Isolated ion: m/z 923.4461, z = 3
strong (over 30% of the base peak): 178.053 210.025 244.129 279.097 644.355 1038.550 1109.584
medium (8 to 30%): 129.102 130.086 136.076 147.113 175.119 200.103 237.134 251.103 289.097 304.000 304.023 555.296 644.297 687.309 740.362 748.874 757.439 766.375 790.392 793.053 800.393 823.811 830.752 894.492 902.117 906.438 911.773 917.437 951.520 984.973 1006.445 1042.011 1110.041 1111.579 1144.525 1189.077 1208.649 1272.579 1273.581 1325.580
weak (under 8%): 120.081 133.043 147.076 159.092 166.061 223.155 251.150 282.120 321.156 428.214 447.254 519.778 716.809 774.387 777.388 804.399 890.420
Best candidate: DYIGTHLSQEQC[+57.0215]QVASGHLPC[+57.0215]IVR (confidence 0.99)
Calculated monoisotopic mass: 2767.3170 Da; Precursor error: -0.2 ppm; Bonds covered: 16 of 23; Taxon: Homo sapiens; Order not shown by the fragments: D1-Y2, G4-T5, S8-E10, P20-V23
Marked peaks:
y1	175.119
y5	644.355
y6	757.439
y7	894.492
y8	951.520
y9	1038.550
y9++	519.778
y10	1109.584
y10++	555.296
y11	1208.649
y13++	748.874
y17++	984.973
y19++	1110.041
y21++	1189.077
y21+++	793.053
y22+++	830.752
b2	279.097
b6	687.309
b7	800.393
b10	1144.525
b11	1272.579
b12++	716.809
b18++	1006.445
y13-NH3++	740.362
y14-NH3++	804.399
a2	251.103
p-H2O+++	917.437
internal-HL-CO	223.155
internal-HL	251.150
internal-SGH	282.120
internal-QC[+57.0215]	289.097
imm C(cam)	133.043
imm Y	136.076
b11 isotope	1273.581

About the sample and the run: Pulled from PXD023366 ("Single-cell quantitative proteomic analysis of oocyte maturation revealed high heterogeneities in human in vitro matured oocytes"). Sample from Homo sapiens. Sample conditions: material: oocyte (single cell); time: germinal vesicle stage; treatment: none (immature). Protein cleavage by trypsin. The fragmentation method was HCD, and the measurements were made on Q Exactive HF.